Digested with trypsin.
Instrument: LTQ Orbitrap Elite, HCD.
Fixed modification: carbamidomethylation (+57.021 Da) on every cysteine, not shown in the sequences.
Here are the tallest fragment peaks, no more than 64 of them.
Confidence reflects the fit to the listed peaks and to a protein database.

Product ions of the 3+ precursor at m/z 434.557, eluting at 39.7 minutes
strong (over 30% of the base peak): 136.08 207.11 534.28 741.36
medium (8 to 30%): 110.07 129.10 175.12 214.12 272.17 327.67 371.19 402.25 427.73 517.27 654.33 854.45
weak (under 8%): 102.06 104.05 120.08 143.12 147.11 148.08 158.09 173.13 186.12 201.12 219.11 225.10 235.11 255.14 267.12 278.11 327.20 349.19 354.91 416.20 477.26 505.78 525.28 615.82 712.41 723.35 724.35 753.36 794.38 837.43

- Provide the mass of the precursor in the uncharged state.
  1300.649 Da, i.e. (m/z − 1.00728) × 3.

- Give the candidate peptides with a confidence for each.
  AYGGVLSHDQVR
Confidence: 99%

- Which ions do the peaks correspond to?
  * 136.08 = Y immonium
* 741.36 = y6
* 207.11 = a2
* 534.28 = y10++
* 854.45 = y7
* 214.12 = internal-GGV
* 654.33 = y5
* 371.19 = y6++
* 175.12 = y1
* 110.07 = H immonium
* 427.73 = y7++
* 327.67 = y5++
* 517.27 = y4
* 402.25 = y3
* 278.11 = internal-YGG
* 235.11 = b2
* 723.35 = y6-H2O
* 525.28 = y10-H2O++
* 477.26 = y8++
* 505.78 = y9++
* 225.10 = internal-SH
* 201.12 = internal-LS
* 837.43 = y7-NH3
* 173.13 = internal-LS-CO
* 327.20 = internal-GGVL
* 615.82 = y11++
* 158.09 = y1-NH3

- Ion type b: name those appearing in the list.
  b2.

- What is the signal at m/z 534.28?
  Ion y10++ is the peak at m/z 534.28: the last 10 residues (GGVLSHDQVR), charge 2+.